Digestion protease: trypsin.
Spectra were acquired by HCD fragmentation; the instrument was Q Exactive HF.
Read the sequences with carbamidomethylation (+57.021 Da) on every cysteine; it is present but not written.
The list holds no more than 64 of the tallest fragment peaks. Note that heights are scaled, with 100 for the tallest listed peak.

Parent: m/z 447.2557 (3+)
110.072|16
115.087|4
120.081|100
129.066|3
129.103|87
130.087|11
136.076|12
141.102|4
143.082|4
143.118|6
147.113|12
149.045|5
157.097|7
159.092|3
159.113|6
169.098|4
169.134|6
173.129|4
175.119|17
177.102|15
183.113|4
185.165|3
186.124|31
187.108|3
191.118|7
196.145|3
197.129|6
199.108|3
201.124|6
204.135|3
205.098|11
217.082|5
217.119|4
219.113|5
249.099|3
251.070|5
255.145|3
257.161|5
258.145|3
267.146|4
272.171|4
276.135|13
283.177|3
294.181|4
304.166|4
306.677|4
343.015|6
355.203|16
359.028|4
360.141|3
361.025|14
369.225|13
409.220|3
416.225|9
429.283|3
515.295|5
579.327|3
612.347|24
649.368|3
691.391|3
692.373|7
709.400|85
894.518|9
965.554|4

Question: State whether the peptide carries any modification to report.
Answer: Negative.

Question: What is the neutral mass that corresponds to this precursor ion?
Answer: Computed: 1338.745 Da. Method: (m/z − 1.00728) × 3.

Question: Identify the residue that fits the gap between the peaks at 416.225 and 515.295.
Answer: Observed difference: 99.070. Matching residue: valine (V). Residue mass: 99.068.

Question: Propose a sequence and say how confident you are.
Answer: VGFAAGKPPVSGPR, 99%

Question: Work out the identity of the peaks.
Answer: immonium F at 120.081; a(2) at 129.103; y(7) at 709.400; internal GK at 186.124; y(6) at 612.347; y(1) at 175.119; y(7)++ at 355.203; internal GF-CO at 177.102; internal GFA at 276.135; internal GF at 205.098; y(4) at 416.225; y(9) at 894.518; internal FA-CO at 191.118; y(7)-NH3 at 692.373; b(2) at 157.097; internal PV-CO at 169.134; internal PV at 197.129; internal VS-CO at 159.113; internal FA at 219.113; internal AGK at 257.161; y(5) at 515.295; y(10) at 965.554; b(3) at 304.166; y(2) at 272.171; internal AA at 143.082; internal PPV at 294.181; y(6)++ at 306.677; internal AA-CO at 115.087; internal VS-H2O at 169.098; y(7)-H2O at 691.391; internal GKP at 283.177; y(2)-NH3 at 255.145; internal AG at 129.066; internal VS at 187.108

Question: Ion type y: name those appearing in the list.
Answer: y1, y2, y4, y5, y6, y7, y9 and y10.

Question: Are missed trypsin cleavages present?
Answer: No.